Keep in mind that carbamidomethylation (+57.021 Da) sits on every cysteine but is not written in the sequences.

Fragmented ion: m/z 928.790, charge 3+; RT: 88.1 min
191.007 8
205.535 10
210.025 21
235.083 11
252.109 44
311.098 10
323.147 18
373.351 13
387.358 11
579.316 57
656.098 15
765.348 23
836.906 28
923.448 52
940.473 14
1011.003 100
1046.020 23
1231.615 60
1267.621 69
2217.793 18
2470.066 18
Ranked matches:
  NHAEELAPHLPTSDDPARELSETVR: very likely, 90%
PTMs: none
Protein match: Proteasomal ubiquitin receptor ADRM1 homolog (rpn-13, Q09289)
Protein's organism: Caenorhabditis elegans
Marked peaks: b2-NH3 at 235.08, b2 at 252.11, b3 at 323.15, y10(2+) at 579.32, b7 at 765.35, y15(2+) at 836.91, y19(2+) at 1046.02, y22(2+) at 1231.62

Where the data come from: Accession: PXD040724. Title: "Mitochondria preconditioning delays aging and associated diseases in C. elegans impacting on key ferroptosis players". This one is from Caenorhabditis elegans. Sample conditions: material: whole worms; extract: tryptic digest of worm lysate. Digestion protease: trypsin. MS instrument: Q Exactive.